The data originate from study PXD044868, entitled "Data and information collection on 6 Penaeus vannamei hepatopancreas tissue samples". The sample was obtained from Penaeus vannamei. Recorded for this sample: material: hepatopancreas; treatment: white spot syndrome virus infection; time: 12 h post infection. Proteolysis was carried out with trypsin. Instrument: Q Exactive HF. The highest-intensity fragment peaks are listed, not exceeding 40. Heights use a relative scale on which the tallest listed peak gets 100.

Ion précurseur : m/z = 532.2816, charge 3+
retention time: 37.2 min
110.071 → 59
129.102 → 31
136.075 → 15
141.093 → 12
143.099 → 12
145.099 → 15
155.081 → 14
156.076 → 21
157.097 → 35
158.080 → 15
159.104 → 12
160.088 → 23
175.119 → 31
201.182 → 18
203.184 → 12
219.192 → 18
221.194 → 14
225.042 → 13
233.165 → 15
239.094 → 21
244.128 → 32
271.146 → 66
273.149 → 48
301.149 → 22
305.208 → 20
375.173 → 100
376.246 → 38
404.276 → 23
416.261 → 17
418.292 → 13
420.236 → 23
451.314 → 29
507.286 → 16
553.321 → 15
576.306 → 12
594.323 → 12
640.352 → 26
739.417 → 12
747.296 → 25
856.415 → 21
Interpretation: [iTRAQ8plex]-AMSFDVSHLQR, 0.99
Modifications: an iTRAQ 8-plex tag on the N-terminus
Formula: C62[13C]7H111N20[15N]O20S
Theoretical neutral mass: 1593.8240 Da
Precursor mass error: -0.7 ppm
Backbone bonds with an ion: 8 of 10
Observed mass: 1593.823 Da
Order taken from the database: F4-D5, L9-Q10
Peak labels: 110.071 imm. H | 175.119 y1 | 376.246 b1 | 416.261 y3 | 507.286 b2 | 553.321 y4 | 576.306 b3-18 | 594.323 b3 | 640.352 y5 | 739.417 y6 | 856.415 b5